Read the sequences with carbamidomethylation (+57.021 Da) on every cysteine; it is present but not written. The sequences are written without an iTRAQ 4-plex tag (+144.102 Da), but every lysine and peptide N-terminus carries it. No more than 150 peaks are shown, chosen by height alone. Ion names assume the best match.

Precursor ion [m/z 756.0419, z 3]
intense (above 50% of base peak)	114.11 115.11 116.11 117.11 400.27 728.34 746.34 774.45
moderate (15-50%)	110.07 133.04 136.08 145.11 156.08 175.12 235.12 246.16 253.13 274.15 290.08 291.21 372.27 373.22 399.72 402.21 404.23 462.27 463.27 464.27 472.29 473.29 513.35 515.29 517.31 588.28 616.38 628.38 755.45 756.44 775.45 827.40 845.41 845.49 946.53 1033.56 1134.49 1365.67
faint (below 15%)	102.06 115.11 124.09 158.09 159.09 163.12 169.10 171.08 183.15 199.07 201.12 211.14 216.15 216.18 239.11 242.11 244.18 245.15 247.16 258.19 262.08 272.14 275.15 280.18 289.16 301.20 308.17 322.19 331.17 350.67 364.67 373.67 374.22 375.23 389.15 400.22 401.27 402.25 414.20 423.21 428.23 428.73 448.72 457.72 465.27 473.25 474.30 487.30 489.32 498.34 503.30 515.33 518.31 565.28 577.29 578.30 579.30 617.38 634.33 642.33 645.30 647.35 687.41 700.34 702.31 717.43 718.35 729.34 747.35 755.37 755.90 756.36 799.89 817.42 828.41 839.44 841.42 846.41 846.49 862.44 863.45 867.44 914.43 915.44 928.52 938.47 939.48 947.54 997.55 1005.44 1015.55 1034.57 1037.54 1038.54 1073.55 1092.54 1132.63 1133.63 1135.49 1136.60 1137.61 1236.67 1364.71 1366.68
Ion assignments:
175.12 y1 +R
289.16 y2 +N
402.25 y3 +L
515.33 y4 +L
616.38 y5 +T
717.43 y6 +T
774.45 y7 +G
845.49 y8 +A
946.53 y9 +T
1033.56 y10 +S
1132.63 y11 +V
216.15 b1 +A
402.21 b3 +GE
473.25 b4 +A
588.28 b5 +D
645.30 b6 +G
746.34 b7 +T
845.41 b8 +V
1005.44 b9 +C
1134.49 b10 +E
158.09 y1-NH3
272.14 y2-NH3
928.52 y9-H2O
1015.55 y10-H2O
728.34 b7-H2O
827.40 b8-H2O
718.35 a7
817.42 a8
389.15 internal VCE
102.06 imm(E)
133.04 imm(C(cam))
145.11 cleaved tag
114.11 tag reporter
115.11 tag reporter
115.11 tag reporter
116.11 tag reporter
117.11 tag reporter
617.38 y5 M+1
729.34 b7-H2O M+1
747.35 b7 M+1
775.45 y7 M+1
828.41 b8-H2O M+1
846.41 b8 M+1
846.49 y8 M+1
947.54 y9 M+1
1034.57 y10 M+1
1133.63 y11 M+1
1135.49 b10 M+1
Top hit: AGEADGTVCEVSTAGTTLLNR [99%]
Elemental formula: C89[13C]3H156N27[15N]O36S; Calculated monoisotopic mass: 2265.1029 Da; Backbone bonds with an ion: 19 of 20; Observed mass: 2265.104 Da; Residues the ladder does not order: G2-E3

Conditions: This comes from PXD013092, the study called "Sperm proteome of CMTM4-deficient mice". Sample species: Mus musculus. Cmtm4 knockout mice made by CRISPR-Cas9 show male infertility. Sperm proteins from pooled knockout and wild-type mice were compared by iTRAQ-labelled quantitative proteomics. Digestion protease: trypsin. These spectra were measured on Q Exactive.